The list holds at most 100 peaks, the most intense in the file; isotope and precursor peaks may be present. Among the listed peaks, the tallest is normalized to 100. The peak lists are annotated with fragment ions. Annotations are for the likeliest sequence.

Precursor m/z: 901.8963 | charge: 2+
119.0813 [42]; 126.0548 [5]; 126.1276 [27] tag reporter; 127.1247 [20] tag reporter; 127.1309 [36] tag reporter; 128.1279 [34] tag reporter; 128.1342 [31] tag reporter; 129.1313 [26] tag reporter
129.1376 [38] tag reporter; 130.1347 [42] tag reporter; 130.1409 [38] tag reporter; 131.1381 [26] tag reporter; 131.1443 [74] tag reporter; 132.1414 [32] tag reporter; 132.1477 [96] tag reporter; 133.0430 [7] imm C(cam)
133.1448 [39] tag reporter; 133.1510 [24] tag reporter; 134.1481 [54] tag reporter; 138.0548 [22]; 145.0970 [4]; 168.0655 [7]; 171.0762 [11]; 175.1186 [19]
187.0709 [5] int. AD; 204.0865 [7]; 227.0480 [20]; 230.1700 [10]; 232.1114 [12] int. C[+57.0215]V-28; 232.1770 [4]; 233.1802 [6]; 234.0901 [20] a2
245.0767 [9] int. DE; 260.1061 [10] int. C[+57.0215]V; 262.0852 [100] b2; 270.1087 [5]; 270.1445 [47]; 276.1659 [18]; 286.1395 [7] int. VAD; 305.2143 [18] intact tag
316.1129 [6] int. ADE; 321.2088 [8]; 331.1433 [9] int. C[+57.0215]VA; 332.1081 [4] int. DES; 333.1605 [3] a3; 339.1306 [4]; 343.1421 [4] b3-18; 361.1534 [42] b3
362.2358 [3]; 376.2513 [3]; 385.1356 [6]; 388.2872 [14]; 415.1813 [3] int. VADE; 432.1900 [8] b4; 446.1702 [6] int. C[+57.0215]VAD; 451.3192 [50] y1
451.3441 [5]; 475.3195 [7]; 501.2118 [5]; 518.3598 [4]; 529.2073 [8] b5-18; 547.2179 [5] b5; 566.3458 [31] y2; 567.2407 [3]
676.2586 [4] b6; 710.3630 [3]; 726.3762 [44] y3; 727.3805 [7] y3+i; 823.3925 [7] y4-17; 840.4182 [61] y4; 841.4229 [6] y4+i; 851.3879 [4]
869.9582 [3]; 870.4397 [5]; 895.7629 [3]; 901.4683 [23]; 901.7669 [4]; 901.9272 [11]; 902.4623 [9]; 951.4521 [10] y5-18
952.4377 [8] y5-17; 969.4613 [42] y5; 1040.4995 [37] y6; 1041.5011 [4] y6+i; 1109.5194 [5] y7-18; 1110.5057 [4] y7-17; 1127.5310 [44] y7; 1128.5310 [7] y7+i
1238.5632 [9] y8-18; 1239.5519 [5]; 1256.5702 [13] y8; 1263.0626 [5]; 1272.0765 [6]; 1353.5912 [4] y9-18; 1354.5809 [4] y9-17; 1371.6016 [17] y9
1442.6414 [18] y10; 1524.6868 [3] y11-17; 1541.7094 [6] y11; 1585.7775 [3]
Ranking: {"TC[+57.0215]VADESAENC[+57.0215]DK[+304.2071]": "almost certain"}
PTMs: carbamidomethylation on C2, carbamidomethylation on C11 and a TMTpro tag on K13
Formula: C64[13C]7H116N18[15N]2O30S2
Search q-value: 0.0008
Source protein: Albumin (ALB, P02768)
Residues: 76-88
Measured neutral mass: 1801.778 Da

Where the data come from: The sample derives from Homo sapiens. Enzymatic digestion was performed using trypsin. Precursors were fragmented using HCD; instrument: Orbitrap Exploris 480.